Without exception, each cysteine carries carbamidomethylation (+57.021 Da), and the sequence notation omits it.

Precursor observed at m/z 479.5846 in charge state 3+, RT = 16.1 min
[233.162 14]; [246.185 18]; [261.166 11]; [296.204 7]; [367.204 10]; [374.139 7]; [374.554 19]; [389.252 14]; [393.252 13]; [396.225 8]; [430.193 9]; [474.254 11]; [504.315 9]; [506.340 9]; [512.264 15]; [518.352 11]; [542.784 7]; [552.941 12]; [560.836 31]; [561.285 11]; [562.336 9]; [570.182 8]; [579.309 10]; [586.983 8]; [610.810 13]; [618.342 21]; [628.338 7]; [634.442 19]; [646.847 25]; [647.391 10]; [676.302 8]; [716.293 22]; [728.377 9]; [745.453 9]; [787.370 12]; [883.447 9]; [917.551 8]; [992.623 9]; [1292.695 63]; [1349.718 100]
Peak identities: 246.185 y2 +VK | 393.252 y3 +F | 506.340 y4 +I | 634.442 y5 +K | 560.836 y10^2 | 618.342 y11^2 +D | 1292.695 y12 +G | 646.847 y12^2 | 1349.718 y13 +G | 374.139 b5
Peptide call: SGGDGGDEKKIFVK
Assignment confidence: very likely, 90%
Modifications: none | Molecular formula: C62H101N17O22 | Calculated mass: 1435.7307 Da | Precursor error: +0.9 ppm | Order not shown by the fragments: G6-K9, V13-K14

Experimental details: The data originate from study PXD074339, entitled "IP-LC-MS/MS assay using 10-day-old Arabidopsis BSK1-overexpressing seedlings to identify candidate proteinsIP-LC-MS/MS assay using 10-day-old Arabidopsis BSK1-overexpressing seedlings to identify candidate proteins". Source organism: Arabidopsis thaliana. Conditions of this sample: material: seedlings; time: 10 days; extract: anti-GFP immunoprecipitation. The protein sample was treated with trypsin for digestion. Peptides were fragmented with CID and the spectra were recorded on timsTOF Pro.